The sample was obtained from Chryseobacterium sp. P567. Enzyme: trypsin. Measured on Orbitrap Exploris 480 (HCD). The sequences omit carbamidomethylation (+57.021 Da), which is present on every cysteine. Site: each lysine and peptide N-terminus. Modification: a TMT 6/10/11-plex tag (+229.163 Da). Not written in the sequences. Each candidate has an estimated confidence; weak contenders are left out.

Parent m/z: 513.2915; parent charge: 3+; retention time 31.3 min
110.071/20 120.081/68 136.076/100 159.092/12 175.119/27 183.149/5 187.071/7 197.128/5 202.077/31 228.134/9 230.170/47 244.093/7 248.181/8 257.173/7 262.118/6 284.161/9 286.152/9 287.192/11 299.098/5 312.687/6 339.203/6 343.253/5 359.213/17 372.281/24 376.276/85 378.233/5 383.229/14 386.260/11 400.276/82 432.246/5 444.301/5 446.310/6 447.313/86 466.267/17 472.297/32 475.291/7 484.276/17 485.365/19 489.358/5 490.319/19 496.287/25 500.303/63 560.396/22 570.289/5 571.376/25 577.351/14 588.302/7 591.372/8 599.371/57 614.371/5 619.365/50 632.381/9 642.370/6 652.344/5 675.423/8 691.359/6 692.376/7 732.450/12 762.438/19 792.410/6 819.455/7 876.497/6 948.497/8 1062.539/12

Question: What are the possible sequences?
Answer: EIFLNDSNK
Estimated confidence: 99%

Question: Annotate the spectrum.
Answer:
| m/z | ion |
|---|---|
| 120.081 | imm. F |
| 230.170 | whole tag |
| 359.213 | b1 |
| 376.276 | y1 |
| 444.301 | a2 |
| 472.297 | b2 |
| 490.319 | y2 |
| 577.351 | y3 |
| 591.372 | a3 |
| 619.365 | b3 |
| 692.376 | y4 |
| 732.450 | b4 |

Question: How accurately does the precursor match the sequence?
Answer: Compared with the calculated m/z (513.2924), the error amounts to -1.7 ppm.

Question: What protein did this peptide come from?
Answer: Type VI secretion system contractile sheath protein TssC (AOB46_20800, A0A0N0IU16, Chryseobacterium indologenes), residues 59 to 67 (other genes whose proteins hold it: 5).

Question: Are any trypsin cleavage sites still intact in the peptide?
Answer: Missed sites: 0.

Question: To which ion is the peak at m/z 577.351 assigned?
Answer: The ion at m/z 577.351 is y3, corresponding to the last 3 residues (SNK), charge 1+.